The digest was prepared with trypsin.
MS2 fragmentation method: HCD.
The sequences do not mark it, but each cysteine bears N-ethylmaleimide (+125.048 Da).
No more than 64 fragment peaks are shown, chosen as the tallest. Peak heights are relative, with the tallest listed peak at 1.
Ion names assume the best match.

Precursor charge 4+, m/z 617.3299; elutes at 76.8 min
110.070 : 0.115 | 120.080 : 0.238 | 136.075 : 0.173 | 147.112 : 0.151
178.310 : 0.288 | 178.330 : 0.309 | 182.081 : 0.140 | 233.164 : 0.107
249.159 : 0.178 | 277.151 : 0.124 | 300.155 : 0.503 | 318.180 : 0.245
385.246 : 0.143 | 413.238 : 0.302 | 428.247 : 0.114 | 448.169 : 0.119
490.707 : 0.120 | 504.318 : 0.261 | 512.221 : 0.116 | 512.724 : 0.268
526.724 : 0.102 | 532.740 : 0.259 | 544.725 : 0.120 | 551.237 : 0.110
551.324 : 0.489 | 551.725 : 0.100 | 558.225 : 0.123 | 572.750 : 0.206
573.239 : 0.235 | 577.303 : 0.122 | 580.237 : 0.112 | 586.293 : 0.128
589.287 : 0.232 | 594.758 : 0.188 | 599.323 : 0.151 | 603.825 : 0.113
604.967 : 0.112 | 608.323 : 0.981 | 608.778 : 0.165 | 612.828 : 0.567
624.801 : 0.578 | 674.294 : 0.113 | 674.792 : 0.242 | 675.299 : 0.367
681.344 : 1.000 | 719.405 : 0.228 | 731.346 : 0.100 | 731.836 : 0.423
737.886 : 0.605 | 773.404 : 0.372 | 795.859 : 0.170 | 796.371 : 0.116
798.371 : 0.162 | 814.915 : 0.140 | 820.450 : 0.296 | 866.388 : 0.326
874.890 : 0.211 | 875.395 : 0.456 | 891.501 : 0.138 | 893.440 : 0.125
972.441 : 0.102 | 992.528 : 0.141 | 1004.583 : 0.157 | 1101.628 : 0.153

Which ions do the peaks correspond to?
y1 (147.112) | y4 (504.318) | y6 (719.405) | y7 (820.450) | y9 (992.528) | b5 (586.293) | b7 (798.371) | b9 2+ (532.740) | b10 2+ (589.287) | b11 2+ (624.801) | b12 2+ (681.344) | b13 2+ (737.886) | b14 2+ (773.404) | b15-H2O 2+ (814.915) | precursor-H2O 4+ (612.828) | immonium H (110.070) | immonium F (120.080)

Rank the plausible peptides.
NRDTVPDEHLALLATTTNPFLK, 0.99

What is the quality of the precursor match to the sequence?
Calculated m/z 617.3301 implies an error of -0.4 ppm.